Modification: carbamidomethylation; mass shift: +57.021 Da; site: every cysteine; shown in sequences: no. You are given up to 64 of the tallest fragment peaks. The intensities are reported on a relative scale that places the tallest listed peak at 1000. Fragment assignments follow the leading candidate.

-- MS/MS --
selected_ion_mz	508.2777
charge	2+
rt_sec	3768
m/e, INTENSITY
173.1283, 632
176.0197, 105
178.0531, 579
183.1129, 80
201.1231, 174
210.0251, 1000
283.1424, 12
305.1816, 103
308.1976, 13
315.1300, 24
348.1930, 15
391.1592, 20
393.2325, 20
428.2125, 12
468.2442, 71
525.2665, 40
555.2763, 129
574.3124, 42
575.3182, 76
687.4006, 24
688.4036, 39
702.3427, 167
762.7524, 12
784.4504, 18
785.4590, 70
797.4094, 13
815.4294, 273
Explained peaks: 173.13: a2 | 183.11: b2-H2O | 201.12: b2 | 305.18: y3 | 348.19: internal LFS | 468.24: y4 | 555.28: y5 | 702.34: y6 | 815.43: y7
Candidate peptides:
1. TVLFSYGTK 0.99
Chemical formula: C48H74N10O14
Theoretical neutral mass: 1014.5386 Da
Error: +2.2 ppm
Intensity explained: 44%
Backbone bonds with an ion: 5 of 8
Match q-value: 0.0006
Order not fixed by the main ion series: T1-V2, G7-K9

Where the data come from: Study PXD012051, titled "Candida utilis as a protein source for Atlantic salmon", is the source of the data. Derived from Salmo salar. The sample: material: blood plasma. The proteins underwent trypsin digestion. Acquisition was done on Q Exactive.